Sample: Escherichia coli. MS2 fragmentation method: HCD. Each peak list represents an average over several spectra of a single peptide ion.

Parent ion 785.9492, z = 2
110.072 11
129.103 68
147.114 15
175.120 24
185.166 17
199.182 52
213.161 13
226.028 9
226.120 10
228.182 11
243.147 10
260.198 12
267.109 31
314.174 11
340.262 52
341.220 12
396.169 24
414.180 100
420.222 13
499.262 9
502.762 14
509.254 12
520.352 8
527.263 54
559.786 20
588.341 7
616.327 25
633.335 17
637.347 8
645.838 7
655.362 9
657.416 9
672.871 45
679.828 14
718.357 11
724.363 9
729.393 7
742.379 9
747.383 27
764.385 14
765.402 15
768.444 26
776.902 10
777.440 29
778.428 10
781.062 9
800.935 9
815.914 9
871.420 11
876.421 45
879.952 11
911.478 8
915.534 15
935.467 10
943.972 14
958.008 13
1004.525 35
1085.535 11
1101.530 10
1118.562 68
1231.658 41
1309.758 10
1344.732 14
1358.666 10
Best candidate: LIILNKENGGVSSAR (confidence 0.99)
Mods: none
Monoisotopic mass: 1569.8839 Da
Intensity explained: 44%
Backbone bonds with an ion: 9 of 14
Order taken from the database: G9-V11, S12-A14
Peak identities: 1118.562 is y11; 340.262 is b3; 199.182 is a2; 672.871 is y13^2; 876.421 is y9; 1231.658 is y12; 1004.525 is y10; 777.440 is precursor-NH3^2; 747.383 is y8; 616.327 is y12^2; 175.120 is y1; 559.786 is y11^2; 633.335 is y7; 1344.732 is y13; 502.762 is y10^2; 420.222 is y4; 341.220 is int. ILN; 1101.530 is y11-NH3; 243.147 is int. NK